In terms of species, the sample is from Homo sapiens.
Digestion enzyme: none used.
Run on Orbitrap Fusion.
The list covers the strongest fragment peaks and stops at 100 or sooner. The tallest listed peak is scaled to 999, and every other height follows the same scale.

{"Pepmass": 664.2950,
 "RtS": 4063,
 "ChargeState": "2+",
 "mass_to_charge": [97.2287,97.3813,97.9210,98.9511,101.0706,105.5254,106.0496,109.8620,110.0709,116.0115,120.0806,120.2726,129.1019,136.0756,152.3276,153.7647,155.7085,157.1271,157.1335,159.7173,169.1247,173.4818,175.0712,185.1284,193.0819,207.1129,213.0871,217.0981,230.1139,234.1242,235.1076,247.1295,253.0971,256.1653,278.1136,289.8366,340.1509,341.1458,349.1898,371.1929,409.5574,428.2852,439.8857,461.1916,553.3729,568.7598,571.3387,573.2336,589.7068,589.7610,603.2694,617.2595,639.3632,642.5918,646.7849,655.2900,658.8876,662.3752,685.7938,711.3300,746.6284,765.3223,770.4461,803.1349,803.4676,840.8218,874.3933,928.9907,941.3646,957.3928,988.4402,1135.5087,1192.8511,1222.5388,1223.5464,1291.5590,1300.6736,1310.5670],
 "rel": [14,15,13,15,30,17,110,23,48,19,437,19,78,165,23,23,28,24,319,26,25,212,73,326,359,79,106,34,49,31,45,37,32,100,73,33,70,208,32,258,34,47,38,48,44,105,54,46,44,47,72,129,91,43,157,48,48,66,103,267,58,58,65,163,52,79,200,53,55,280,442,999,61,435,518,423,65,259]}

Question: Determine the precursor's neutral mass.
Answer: The calculation (m/z − 1.00728) × 2 returns 1326.575 Da.

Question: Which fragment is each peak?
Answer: 101.0706: Imm-Q, 106.0496: y1, 120.0806: Imm-F, 136.0756: Imm-Y, 157.1335: a2, 175.0712: y2-H2O, 185.1284: b2, 193.0819: y2, 207.1129: internal FS-CO, 213.0871: internal DP, 217.0981: internal FS-H2O, 235.1076: internal FS, 256.1653: b3, 278.1136: internal YN, 340.1509: y3, 341.1458: internal PDQ, 371.1929: b4, 617.2595: y5, 655.2900: precursor-H2O 2+, 711.3300: b7, 765.3223: internal PDQYNF, 874.3933: b8, 957.3928: y8, 988.4402: b9, 1135.5087: b10, 1222.5388: b11, 1223.5464: b11 M+1

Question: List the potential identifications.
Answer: ALADPDQYNFSS - 99%

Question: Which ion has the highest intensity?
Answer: m/z 1135.5087 represents b10, namely the first 10 residues (ALADPDQYNF), charge 1+.

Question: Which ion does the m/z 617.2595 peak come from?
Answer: m/z 617.2595 corresponds to y5, i.e. the last 5 residues (YNFSS), charge 1+.

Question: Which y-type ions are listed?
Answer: y1, y2, y3, y5 and y8.

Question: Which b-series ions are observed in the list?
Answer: b2, b3, b4, b7, b8, b9, b10 and b11.